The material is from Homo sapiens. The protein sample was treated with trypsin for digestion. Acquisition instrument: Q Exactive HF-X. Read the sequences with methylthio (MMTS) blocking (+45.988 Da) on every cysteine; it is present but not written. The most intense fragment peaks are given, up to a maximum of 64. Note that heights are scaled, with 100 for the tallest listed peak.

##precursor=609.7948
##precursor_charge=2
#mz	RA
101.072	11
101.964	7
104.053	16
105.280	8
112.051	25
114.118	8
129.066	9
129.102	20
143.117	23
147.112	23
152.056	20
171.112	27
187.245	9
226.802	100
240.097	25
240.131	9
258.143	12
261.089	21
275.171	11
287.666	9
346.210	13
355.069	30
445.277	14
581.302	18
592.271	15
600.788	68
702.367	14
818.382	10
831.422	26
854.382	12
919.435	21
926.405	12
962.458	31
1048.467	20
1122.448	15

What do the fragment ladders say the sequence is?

The neutral mass of the precursor (m/z 609.7948, 2+) is 1217.575 Da.

Reading the y ions from the C-terminus, with water plus a proton (19.018) as the start:
y1 147.112: +128.094 = K
y2 275.171: +128.059 = Q
y3 346.210: +71.039 = A
y4 445.277: +99.067 = V
y6 702.367: +257.090 = possibly E + Q (order not shown)
y7 831.422: +129.055 = E
y8 962.458: +131.036 = M
Mass difference, last y ion to MH+: 256.12 = a mass that would fit Q + Q

These steps get as far as [256.12]ME[257.090]VAQK, leaving the gaps open.

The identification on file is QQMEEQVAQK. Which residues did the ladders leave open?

256.12 = QQ (calculated 256.117)
257.090 = EQ (calculated 257.101)
Whole peptide: calculated 1217.571 Da, measured 1217.575.

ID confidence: 99%
Assigned peaks: 101.072: a1, 104.053: M immonium, 129.102: y1-H2O, 147.112: y1, 240.097: b2-NH3, 258.143: y2-NH3, 275.171: y2, 346.210: y3, 445.277: y4, 600.788: precursor-H2O^2+, 702.367: y6, 831.422: y7, 926.405: b8-H2O, 962.458: y8